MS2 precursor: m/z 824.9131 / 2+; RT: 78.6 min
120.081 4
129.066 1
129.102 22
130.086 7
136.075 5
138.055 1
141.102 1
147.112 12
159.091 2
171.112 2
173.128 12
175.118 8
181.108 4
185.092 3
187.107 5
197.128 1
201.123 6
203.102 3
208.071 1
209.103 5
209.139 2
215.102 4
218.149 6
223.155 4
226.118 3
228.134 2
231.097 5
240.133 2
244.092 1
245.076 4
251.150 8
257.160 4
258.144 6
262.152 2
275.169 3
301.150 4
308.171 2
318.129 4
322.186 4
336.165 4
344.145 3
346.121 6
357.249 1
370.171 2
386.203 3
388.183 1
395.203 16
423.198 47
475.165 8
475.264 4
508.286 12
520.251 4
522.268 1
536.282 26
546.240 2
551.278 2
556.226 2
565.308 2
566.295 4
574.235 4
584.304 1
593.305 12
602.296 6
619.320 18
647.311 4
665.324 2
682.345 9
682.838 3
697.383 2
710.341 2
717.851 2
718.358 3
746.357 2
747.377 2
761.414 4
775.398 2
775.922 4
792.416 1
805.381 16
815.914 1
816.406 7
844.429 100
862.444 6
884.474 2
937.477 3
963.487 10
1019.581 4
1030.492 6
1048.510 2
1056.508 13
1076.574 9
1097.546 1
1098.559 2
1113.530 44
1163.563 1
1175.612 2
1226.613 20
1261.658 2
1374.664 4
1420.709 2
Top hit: DVAHLGPDPQPPYSR
Conf.: strong
Other possibilities: none in contention
Modifications: none; Elemental formula: C73H109N21O23; Calculated mass: 1647.8005 Da; Mass error: +6.7 ppm; Explained intensity: 62%; Source protein: Dihydropyrimidinase-related protein 2 (DPYSL2, A0A1D5Q0K5); Neutral mass: 1647.812 Da; Residues whose order the peaks leave open: D1-V2, P7-D8, P12-Y13
Fragment ions:
y1+	175.118
y2+	262.152
y4+	522.268
y5+	619.320
y6+	747.377
y7+	844.429
y9+	1056.508
y10+	1113.530
y11+	1226.613
y12++	682.345
y13++	717.851
b2+	215.102
b4+	423.198
b5+	536.282
b6+	593.305
b8+	805.381
b10+	1030.492
y5-NH3+	602.296
a2+	187.107
a3+	258.144
a4+	395.203
a5+	508.286
a6+	565.308
int. VA	171.112
int. AH-CO	181.108
int. AH	209.103
int. HL-CO	223.155
int. PQ	226.118
int. HL	251.150
int. VAH	308.171
int. AHL	322.186
immonium Y	136.075

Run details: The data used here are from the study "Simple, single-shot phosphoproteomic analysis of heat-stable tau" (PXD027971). Species in the dataset: Macaca mulatta and Rattus norvegicus. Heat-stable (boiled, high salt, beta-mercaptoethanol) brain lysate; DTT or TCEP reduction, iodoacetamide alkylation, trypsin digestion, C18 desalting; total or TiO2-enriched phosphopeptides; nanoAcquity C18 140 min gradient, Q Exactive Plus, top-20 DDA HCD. Digestion was done with trypsin.